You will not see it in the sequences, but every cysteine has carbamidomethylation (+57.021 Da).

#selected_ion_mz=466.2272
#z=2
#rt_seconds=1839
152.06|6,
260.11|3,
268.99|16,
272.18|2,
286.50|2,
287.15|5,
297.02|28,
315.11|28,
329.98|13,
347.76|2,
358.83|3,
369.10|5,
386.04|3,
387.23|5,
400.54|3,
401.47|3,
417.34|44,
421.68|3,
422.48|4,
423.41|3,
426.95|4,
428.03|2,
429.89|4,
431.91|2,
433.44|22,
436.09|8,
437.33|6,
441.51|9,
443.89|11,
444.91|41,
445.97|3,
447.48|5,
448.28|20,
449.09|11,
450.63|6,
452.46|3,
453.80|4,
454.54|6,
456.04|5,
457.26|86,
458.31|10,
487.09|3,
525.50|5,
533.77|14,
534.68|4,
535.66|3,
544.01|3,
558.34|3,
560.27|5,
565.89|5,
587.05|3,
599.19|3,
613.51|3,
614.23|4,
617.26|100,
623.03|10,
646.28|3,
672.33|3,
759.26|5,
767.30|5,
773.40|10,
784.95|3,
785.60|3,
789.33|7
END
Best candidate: [Carbamyl]-DGVGDGQLK, fair, 80%
What each peak is: 260.11 (y2) | 287.15 (a3) | 297.02 (b3-H2O) | 315.11 (b3) | 444.91 (y4) | 445.97 (y4+i) | 457.26 (precursor-H2O^2) | 487.09 (b5) | 560.27 (y5) | 599.19 (y6-H2O) | 617.26 (y6) | 672.33 (b7) | 767.30 (b8-H2O) | 773.40 (y8)

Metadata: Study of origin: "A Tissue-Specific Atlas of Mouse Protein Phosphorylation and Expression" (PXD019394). The sample derives from Mus musculus. Sample details: run type: fraction series; material: testis; extract: phosphopeptides, SCX-IMAC enrichment; fraction: 3. Proteolysis: trypsin. The instrument was LTQ Orbitrap, and the fragmentation method was CID. Low-resolution MS/MS; allow 0.5 m/z on fragment masses.